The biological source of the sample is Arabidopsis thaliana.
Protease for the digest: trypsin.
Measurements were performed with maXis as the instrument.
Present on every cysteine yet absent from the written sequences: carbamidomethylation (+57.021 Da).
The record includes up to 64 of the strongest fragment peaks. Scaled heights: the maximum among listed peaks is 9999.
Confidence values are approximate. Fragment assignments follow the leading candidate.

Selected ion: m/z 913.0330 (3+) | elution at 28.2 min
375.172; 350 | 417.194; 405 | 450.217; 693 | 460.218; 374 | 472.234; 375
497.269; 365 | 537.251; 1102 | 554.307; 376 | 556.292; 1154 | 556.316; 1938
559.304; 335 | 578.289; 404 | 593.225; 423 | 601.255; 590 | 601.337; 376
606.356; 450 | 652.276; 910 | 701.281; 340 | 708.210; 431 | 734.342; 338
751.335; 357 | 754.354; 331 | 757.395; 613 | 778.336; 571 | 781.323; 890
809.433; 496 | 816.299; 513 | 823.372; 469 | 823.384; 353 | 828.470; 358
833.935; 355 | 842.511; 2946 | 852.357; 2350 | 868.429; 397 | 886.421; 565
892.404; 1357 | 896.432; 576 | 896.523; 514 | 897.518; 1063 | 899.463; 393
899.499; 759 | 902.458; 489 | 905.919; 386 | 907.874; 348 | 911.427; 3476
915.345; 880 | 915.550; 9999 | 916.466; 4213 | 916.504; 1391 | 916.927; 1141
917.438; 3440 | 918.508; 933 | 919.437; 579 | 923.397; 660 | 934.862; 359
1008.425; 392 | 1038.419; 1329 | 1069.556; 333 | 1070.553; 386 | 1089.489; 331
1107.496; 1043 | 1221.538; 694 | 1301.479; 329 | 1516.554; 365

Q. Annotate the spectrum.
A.
| m/z | ion |
|---|---|
| 450.217 | y4 |
| 537.251 | y5 |
| 593.225 | y11 2+ |
| 652.276 | y6 |
| 778.336 | b7 |
| 781.323 | y7 |
| 852.357 | y8 |
| 923.397 | y9 |
| 934.862 | b17-NH3 2+ |
| 1008.425 | b9 |
| 1038.419 | y10 |
| 1089.489 | b10-H2O |
| 1107.496 | b10 |
| 1221.538 | b11 |
| 1516.554 | y14 |

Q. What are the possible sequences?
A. EEHPDGLTEVNDTDM[Oxidation]DAAEDSSDTK (99%)

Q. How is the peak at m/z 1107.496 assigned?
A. The signal at m/z 1107.496 corresponds to b10, namely the first 10 residues (EEHPDGLTEV), charge 1+.